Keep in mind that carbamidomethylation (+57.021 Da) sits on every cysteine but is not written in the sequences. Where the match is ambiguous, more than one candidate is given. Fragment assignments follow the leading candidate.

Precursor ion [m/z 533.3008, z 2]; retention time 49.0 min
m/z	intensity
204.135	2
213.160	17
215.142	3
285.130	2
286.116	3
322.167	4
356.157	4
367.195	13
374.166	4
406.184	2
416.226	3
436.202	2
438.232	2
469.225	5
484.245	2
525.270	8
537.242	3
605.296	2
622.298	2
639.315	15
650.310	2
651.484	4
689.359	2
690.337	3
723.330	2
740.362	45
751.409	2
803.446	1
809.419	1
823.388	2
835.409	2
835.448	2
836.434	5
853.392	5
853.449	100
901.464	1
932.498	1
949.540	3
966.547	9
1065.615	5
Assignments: y2 = 204.14, y3 = 367.20, y4 = 438.23, y5 = 525.27, y6 = 639.32, y7 = 740.36, y8 = 853.45, y9 = 966.55, b2 = 213.16, y6-NH3 = 622.30, y7-NH3 = 723.33, y8-H2O = 835.45, y8-NH3 = 836.43, int(IT) = 215.14
Best candidate: VIITNSAYGK
How sure: 99%
Not ruled out: -
Modified residues: none
Precursor mass error: +0.4 ppm
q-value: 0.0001
Observed mass: 1064.587 Da
Residues the ladder does not order: G9-K10

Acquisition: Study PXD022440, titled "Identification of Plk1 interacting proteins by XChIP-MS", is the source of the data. Sampled organism(s): Xenopus laevis. Sample details: material: chromatin immunoprecipitate from sperm nuclei replicated in egg extract; extract: formaldehyde cross-linked chromatin immunoprecipitation, in-gel tryptic digest. Proteolysis was carried out with trypsin. Analysis was carried out on TripleTOF 4600.